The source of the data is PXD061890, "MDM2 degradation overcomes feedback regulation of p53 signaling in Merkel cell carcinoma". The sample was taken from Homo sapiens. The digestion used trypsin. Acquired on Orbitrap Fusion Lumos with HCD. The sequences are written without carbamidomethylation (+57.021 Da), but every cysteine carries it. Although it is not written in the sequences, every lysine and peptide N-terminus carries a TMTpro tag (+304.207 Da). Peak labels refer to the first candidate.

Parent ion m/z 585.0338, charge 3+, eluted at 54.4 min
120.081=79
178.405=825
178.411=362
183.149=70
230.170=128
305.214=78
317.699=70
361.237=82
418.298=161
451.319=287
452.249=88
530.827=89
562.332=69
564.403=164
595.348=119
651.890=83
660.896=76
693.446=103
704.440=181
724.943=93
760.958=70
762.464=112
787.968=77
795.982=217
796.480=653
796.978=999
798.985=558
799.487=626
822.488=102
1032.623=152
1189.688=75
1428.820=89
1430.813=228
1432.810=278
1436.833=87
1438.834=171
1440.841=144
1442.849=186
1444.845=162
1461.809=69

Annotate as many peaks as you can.
451.319 is y1, 564.403 is y2, 693.446 is y3, 822.488 is y4, 1032.623 is y6, 418.298 is b1, 361.237 is b3^2, 530.827 is b6^2, 1189.688 is b7, 595.348 is b7^2, 651.890 is b8^2, 704.440 is b3-17, 120.081 is imm F, 305.214 is tag ion

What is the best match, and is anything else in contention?
LFRPIEELK
Posterior probability: 99%

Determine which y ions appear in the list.
y1, y2, y3, y4 and y6.

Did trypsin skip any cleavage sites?
None.